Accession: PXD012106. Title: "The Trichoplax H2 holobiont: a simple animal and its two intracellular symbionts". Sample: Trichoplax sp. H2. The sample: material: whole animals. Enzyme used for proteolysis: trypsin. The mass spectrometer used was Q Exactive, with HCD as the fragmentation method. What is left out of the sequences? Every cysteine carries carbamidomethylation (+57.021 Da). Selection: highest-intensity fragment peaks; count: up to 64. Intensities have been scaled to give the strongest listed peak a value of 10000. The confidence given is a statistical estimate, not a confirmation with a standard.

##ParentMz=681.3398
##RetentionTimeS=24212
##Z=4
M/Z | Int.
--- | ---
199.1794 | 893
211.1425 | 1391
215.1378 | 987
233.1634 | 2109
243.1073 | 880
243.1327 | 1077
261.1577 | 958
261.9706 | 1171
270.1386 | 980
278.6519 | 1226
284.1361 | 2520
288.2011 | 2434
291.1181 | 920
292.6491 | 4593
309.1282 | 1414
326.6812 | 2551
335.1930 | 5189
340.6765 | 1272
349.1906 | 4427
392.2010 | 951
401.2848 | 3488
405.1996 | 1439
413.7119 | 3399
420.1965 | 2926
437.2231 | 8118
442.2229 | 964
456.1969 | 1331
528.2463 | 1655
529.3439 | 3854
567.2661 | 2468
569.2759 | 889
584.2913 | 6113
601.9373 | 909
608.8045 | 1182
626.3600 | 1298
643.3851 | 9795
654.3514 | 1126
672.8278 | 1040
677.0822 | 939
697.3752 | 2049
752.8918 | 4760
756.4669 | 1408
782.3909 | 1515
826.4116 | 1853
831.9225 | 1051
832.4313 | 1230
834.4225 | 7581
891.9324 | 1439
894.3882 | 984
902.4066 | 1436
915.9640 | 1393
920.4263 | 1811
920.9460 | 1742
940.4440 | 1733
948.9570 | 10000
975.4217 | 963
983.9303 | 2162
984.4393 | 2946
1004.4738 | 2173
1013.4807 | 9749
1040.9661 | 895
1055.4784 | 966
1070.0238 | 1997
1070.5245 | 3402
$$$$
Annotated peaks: 215.1378 -> int. IE-CO, 233.1634 -> int. FI-CO, 243.1073 -> int. NQ, 243.1327 -> int. IE, 261.1577 -> int. FI, 284.1361 -> b5-NH3 2+, 288.2011 -> y2, 292.6491 -> b5 2+, 309.1282 -> int. GNH, 340.6765 -> b6-NH3 2+, 349.1906 -> b6 2+, 401.2848 -> y3, 405.1996 -> b7-NH3 2+, 413.7119 -> b7 2+, 420.1965 -> b4-NH3, 437.2231 -> b4, 442.2229 -> b8 2+, 456.1969 -> int. GNHF, 528.2463 -> b10 2+, 529.3439 -> y4, 567.2661 -> b5-NH3, 584.2913 -> b5, 601.9373 -> b16 3+, 626.3600 -> y5-NH3, 643.3851 -> y5, 677.0822 -> precursor-NH3 4+, 697.3752 -> b6, 752.8918 -> y12 2+, 756.4669 -> y6, 826.4116 -> b7, 834.4225 -> y13 2+, 891.9324 -> y14 2+, 902.4066 -> b16 2+, 940.4440 -> y16-NH3 2+, 948.9570 -> y16 2+, 975.4217 -> b17-NH3 2+, 983.9303 -> b17 2+, 984.4393 -> b17 2+ iso1, 1004.4738 -> y17-H2O 2+, 1013.4807 -> y17 2+, 1055.4784 -> b10, 1070.0238 -> y18 2+, 1070.5245 -> y18 2+ iso1
ID: KGNHFIEGGDYGNREEYINQLIR (confident)
Formula: C119H180N36O38 | Error: +1.5 ppm | Intensity explained: 81% | Bonds covered: 14 of 22 | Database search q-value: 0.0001 | Precursor neutral mass: 2721.330 Da